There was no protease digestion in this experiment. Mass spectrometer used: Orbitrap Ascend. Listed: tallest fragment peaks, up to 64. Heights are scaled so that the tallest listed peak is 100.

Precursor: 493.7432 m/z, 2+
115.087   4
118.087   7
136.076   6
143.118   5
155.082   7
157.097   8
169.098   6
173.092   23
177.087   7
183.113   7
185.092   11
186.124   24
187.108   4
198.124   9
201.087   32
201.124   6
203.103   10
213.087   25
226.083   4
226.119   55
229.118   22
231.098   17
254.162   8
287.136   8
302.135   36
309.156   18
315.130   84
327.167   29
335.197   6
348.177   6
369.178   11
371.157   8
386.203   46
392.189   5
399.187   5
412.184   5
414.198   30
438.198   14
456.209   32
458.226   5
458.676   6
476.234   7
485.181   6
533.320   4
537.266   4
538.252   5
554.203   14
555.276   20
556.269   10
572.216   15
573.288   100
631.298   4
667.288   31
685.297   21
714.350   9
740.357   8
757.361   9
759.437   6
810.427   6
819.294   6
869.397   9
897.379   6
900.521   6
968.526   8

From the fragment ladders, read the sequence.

The precursor m/z of 493.7432 at charge 2+ translates to a neutral mass of 985.472 Da.

Start at 19.018 (water plus a proton) and follow the y series from the C-terminus:
y1 118.087: +99.069 = V
y3 348.177: +230.090 = perhaps E + T, or M + V (order unknown)
y4 476.234: +128.057 = Q
y5 573.288: +97.054 = P
Gap between the last y ion and the whole peptide (MH+): 413.19 = a gap (residues unknown)

b ladder (N-terminus first), start = proton (1.007):
b2 201.087: +200.080 = perhaps A + E, or C + P (order unknown)
b3 315.130: +114.043 = N
b4 414.198: +99.068 = V
b(n) 740.357: +326.159 = a gap (residues unknown)
b(n) 869.397: +129.040 = E
Going from the last b ion to the whole peptide (MH+ minus water): 99.07 = V

Given the precursor mass, the b ion at 740.357 and the y ion at 348.177 break bonds that are 101.05 apart: T

From these steps alone: <200.080>NVPQTEV.

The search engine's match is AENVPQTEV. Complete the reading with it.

200.080: AE, 200.080 by calculation
Total: 985.472 Da calculated, 985.472 Da from the precursor.

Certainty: high, 99%
Marked peaks: y1 +V 118.087, y3 +TE 348.177, y4 +Q 476.234, y5 +P 573.288, b2 +AE 201.087, b3 +N 315.130, b4 +V 414.198, b7 +PQT 740.357, b8 +E 869.397, y2-H2O 229.118, y4-H2O 458.226, y5-H2O 555.276, a2 173.092, a3 287.136, a4 386.203, PQT-H2O internal 309.156, PQT internal 327.167, PQTE internal 456.209